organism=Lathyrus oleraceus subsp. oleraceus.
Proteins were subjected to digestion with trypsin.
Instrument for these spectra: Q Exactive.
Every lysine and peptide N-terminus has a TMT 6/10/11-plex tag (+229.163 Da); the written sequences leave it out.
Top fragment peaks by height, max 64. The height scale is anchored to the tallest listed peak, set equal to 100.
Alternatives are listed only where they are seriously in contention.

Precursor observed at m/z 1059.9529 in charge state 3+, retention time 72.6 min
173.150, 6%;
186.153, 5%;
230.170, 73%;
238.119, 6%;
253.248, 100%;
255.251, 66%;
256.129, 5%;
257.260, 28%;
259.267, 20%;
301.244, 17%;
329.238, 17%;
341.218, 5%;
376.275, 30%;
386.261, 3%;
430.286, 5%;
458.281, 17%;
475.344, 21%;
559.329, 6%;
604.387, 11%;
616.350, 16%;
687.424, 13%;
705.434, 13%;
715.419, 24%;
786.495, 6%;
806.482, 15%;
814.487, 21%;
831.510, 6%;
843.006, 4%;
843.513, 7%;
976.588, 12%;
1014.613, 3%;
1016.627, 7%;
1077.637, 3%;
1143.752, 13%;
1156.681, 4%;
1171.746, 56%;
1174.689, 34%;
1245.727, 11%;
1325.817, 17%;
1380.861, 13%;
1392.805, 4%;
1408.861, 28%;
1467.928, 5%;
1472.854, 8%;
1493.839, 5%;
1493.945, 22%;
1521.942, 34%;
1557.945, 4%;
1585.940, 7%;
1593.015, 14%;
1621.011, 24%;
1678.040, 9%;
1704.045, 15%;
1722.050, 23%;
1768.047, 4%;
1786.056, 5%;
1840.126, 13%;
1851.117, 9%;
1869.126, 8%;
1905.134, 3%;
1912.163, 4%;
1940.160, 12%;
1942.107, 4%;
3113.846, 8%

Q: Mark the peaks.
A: 376.28 is y1 +K, 475.34 is y2 +V, 604.39 is y3 +E, 705.43 is y4 +T, 806.48 is y5 +T, 976.59 is y7 +GL, 1077.64 is y8 +T, 1174.69 is y9 +P, 1245.73 is y10 +A, 1392.81 is y11 +F, 1493.84 is y12 +T, 329.24 is b1 +V, 458.28 is b2 +E, 559.33 is b3 +T, 616.35 is b4 +G, 715.42 is b5 +V, 814.49 is b6 +V, 1171.75 is b7 +K, 1325.82 is b9 +PG, 1472.85 is b10 +M[+15.9949], 1585.94 is b11 +L, 843.01 is b12^2+ +V, 1786.06 is b13 +T, 687.42 is y4-18, 1156.68 is y9-18, 1408.86 is b10-64, 1521.94 is b11-64, 1621.01 is b12-64, 1722.05 is b13-64, 1768.05 is b13-18, 1869.13 is b14-64, 1940.16 is b15-64, 301.24 is a1, 430.29 is a2, 786.50 is a6, 1143.75 is a7, 1557.95 is a11, 238.12 is PTG-18 internal, 256.13 is PTG internal, 230.17 is tag ion, 843.51 is b12^2+ isotope

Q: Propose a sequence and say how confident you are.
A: VETGVVKPGM[+15.9949]LVTFAPTGLTTEVK 0.99